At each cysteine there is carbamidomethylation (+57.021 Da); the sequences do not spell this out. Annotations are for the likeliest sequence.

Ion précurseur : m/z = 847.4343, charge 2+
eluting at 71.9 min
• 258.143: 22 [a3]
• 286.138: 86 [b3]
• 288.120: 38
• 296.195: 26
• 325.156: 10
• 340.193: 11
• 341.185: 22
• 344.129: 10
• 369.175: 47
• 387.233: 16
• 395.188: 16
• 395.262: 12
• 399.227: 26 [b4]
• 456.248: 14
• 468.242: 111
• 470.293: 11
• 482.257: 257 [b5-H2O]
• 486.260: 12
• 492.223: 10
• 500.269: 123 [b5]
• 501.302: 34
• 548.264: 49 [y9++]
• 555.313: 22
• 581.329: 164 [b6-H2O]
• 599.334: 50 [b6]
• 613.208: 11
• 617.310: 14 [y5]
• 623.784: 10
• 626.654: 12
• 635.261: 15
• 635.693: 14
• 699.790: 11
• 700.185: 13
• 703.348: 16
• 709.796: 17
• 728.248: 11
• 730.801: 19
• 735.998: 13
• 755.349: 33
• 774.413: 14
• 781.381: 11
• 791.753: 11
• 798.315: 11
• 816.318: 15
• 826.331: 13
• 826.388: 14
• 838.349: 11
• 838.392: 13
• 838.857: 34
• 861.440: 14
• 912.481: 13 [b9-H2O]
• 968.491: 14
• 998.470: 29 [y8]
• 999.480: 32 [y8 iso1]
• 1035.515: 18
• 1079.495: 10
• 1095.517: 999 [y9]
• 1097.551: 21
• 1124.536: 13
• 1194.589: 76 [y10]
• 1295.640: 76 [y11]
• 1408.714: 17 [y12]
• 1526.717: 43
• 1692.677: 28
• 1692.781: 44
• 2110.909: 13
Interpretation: DAVITVPAYFNQAER
Match confidence: very likely
Modified residues: none
Mass error: +4.1 ppm
Bonds covered: 6 of 14
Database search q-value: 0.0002
Neutral mass: 1692.854 Da

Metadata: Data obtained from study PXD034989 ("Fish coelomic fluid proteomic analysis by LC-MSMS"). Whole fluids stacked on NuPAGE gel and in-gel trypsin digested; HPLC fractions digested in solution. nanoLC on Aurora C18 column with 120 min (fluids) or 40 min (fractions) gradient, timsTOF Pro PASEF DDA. Enzymatic digestion was performed using trypsin. Analysis was carried out on timsTOF Pro.